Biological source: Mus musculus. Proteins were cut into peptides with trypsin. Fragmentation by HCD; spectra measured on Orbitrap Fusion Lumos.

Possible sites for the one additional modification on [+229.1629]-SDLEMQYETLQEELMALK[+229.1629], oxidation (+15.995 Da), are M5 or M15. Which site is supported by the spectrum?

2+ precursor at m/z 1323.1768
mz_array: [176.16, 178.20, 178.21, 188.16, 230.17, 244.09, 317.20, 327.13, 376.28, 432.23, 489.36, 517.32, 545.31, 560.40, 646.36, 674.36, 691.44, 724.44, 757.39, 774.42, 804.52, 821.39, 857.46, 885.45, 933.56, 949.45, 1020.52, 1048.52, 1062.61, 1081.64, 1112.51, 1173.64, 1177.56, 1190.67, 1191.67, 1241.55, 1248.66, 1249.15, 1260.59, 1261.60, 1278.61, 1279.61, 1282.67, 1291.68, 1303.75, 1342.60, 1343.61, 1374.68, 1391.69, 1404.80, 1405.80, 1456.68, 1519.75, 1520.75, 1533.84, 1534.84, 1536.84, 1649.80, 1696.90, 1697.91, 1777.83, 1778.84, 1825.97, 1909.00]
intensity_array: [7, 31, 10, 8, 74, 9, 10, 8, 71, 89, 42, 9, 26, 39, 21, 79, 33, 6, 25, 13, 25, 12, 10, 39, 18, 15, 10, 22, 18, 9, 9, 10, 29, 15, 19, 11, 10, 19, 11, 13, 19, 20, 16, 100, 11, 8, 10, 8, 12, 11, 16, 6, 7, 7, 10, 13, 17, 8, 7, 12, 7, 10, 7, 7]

So it is M5: [+229.1629]-SDLEM[+15.9949]QYETLQEELMALK[+229.1629]. A fit to y4 at 691.44, y5 at 804.52 and y7 at 1062.61 is obtained with M5 and not with M15.

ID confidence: 99%
Fragment assignments:
230.17 → cleaved tag
317.20 → b1
376.28 → y1
432.23 → b2
489.36 → y2
517.32 → a3
545.31 → b3
560.40 → y3
646.36 → a4
674.36 → b4
691.44 → y4
757.39 → b5-CH4SO
804.52 → y5
821.39 → b5
885.45 → b6-CH4SO
933.56 → y6
949.45 → b6
1048.52 → b7-CH4SO
1062.61 → y7
1112.51 → b7
1173.64 → y8-NH3
1177.56 → b8-CH4SO
1190.67 → y8
1191.67 → y8 13C
1241.55 → b8
1278.61 → b9-CH4SO
1279.61 → b9-CH4SO 13C
1303.75 → y9
1342.60 → b9
1343.61 → b9 13C
1391.69 → b10-CH4SO
1404.80 → y10
1405.80 → y10 13C
1519.75 → b11-CH4SO
1520.75 → b11-CH4SO 13C
1533.84 → y11
1534.84 → y11 13C
1696.90 → y12
1697.91 → y12 13C
1777.83 → b13-CH4SO
1778.84 → b13-CH4SO 13C